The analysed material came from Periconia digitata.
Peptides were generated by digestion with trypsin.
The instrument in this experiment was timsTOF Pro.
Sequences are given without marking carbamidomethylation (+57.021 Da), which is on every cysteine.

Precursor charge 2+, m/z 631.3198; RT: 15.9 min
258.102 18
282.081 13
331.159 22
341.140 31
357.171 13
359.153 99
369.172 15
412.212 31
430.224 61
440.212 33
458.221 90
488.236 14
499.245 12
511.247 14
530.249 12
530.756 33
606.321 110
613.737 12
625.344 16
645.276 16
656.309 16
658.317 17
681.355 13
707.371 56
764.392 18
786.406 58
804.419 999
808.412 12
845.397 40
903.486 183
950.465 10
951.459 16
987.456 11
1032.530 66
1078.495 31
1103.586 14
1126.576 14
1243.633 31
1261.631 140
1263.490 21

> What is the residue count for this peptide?
Residues: 12.

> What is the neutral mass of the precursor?
M = (m/z − 1.00728) × 2 = 1260.625 Da.

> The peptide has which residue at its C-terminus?
K, lysine.

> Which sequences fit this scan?
TGAEVPTPYAQK - 0.99

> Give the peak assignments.
606.321 y5; 707.371 y6; 804.419 y7; 903.486 y8; 1032.530 y9; 359.153 b4; 458.221 b5; 786.406 y7-H2O; 341.140 b4-H2O; 440.212 b5-H2O; 331.159 a4; 430.224 a5; 1261.631 parent; 658.317 internal PTPYAQ

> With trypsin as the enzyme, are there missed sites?
The peptide contains none.

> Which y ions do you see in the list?
y5, y6, y7, y8 and y9.

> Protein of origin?
Pyruvate dehydrogenase E1 component subunit beta (PDIGIT_LOCUS13560, A0A9W4XQC4), residues 343 to 354.